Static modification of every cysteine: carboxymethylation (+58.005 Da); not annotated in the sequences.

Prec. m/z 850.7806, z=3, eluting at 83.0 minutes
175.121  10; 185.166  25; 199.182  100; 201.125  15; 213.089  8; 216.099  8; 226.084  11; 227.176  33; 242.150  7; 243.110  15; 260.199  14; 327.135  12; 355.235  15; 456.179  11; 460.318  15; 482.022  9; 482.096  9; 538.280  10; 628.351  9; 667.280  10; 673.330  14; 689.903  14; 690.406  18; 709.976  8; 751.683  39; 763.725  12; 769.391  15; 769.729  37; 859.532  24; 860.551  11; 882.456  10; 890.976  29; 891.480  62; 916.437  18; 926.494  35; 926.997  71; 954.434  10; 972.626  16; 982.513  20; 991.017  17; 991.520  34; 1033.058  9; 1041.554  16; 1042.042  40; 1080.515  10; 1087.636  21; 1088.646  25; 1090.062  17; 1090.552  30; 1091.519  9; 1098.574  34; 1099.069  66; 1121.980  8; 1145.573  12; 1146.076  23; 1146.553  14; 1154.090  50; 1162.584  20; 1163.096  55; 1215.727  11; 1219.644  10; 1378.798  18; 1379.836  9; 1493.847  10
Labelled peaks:
- y2 +IK, 260.199
- y4 +SL, 460.318
- y8, 859.532
- y9 +L, 972.626
- y10 +D, 1087.636
- y11 +K, 1215.727
- y12 +Y, 1378.798
- y12++, 689.903
- y13 +D, 1493.847
- y16++ +GTE, 890.976
- y17++ +A, 926.494
- y18++ +E, 991.017
- y19++ +T, 1041.554
- y20++ +N, 1098.574
- y21++ +Q, 1162.584
- b2 +II, 227.176
- b3 +Q, 355.235
- b21++, 1146.076
- y16-NH3++, 882.456
- y18-NH3++, 982.513
- y20-NH3++, 1090.062
- y21-NH3++, 1154.090
- b20-H2O++, 1080.515
- a2, 199.182
- internal-LS, 201.125
- internal-NT, 216.099
- internal-IQ, 242.150
- internal-QN, 243.110
- y12++ iso1, 690.406
- y17++ iso1, 926.997
- y18++ iso1, 991.520
- y10 iso1, 1088.646
- y20++ iso1, 1099.069
Suggested sequence: IIQNTEAGTEDYKDLSQALSLIK (secure, 99%)
Mods: none; Precursor mass error: -1.0 ppm; Bonds covered: 14 of 22; Source protein: Rho guanine nucleotide exchange factor 18 (Arhgef18, Q6P9R4); Location: 651-673; Species: Mus musculus; Observed mass: 2549.320 Da; Stretches of unproven order: G8-E10, S16-L19, S20-L21, I22-K23

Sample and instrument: Organism(s): Mus musculus. Sample conditions: material: CD4+ T cells. Enzymatic digestion was performed using trypsin. The mass spectrometer was Orbitrap Fusion.